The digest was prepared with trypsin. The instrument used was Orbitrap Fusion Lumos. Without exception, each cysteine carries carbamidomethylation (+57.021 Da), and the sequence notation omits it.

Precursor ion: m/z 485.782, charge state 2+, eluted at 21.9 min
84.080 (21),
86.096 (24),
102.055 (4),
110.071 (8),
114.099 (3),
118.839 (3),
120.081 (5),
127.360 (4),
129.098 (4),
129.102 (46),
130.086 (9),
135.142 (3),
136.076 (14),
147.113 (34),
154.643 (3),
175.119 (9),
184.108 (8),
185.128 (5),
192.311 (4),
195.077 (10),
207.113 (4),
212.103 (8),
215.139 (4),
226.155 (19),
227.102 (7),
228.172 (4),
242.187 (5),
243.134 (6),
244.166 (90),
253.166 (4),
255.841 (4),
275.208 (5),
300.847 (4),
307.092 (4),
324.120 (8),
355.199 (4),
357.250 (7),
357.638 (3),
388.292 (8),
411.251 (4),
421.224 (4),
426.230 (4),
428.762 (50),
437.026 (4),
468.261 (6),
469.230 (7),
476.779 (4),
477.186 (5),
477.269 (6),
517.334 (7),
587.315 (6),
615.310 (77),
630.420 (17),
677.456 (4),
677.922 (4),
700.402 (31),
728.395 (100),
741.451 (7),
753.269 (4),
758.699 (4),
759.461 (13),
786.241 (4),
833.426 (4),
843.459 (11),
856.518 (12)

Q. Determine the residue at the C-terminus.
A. That is lysine (K).

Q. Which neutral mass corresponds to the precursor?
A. 969.549 Da, from (m/z − 1.00728) × 2.

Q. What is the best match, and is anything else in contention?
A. {"NPELELKK": 0.99}

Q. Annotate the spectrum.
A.
- 147.113: y1
- 275.208: y2
- 388.292: y3
- 517.334: y4
- 630.420: y5
- 759.461: y6
- 856.518: y7
- 428.762: y7^2+
- 212.103: b2
- 129.102: y1-18
- 130.086: y1-17
- 741.451: y6-18
- 195.077: b2-17
- 324.120: b3-17
- 184.108: a2
- 476.779: p-18^2+
- 477.269: p-17^2+
- 469.230: internal PELE
- 84.080: immonium K-17
- 86.096: immonium L/I
- 102.055: immonium E